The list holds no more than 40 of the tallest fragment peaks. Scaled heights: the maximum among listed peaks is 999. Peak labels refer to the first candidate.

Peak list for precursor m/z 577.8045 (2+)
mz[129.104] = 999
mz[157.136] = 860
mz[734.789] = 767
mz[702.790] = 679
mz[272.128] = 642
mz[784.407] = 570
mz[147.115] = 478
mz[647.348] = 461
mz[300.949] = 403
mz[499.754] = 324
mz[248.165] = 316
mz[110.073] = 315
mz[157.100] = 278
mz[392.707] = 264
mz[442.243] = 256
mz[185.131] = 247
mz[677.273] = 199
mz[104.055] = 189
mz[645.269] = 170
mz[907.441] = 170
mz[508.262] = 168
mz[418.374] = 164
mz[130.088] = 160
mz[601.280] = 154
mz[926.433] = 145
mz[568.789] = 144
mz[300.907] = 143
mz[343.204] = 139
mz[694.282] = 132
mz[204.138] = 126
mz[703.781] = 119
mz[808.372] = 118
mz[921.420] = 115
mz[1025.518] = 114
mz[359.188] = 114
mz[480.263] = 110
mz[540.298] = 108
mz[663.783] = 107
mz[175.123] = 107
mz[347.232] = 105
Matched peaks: 147.115: y1, 248.165: y2, 347.232: y3, 647.348: y6, 784.407: y7, 392.707: y7^2, 442.243: y8^2, 499.754: y9^2, 157.100: b2, 272.128: b3, 508.262: b5, 808.372: b8, 907.441: b9, 130.088: y1-NH3, 129.104: a2, 480.263: a5, 110.073: immonium H
Possible peptides:
1. GVDVHGQDVTK | 99%
Calculated mass: 1153.5728 Da
Backbone bonds with an ion: 7 of 10
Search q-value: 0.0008
Neutral mass: 1153.594 Da
Stretches of unproven order: G1-V2, G6-D8

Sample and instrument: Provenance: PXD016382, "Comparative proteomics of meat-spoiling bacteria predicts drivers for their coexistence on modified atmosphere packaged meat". Sample conditions: material: bacterial cells; medium: meat simulation medium; time: exponential growth phase. Proteolytic enzyme: trypsin. The fragmentation method was HCD, and the measurements were made on Q Exactive HF-X.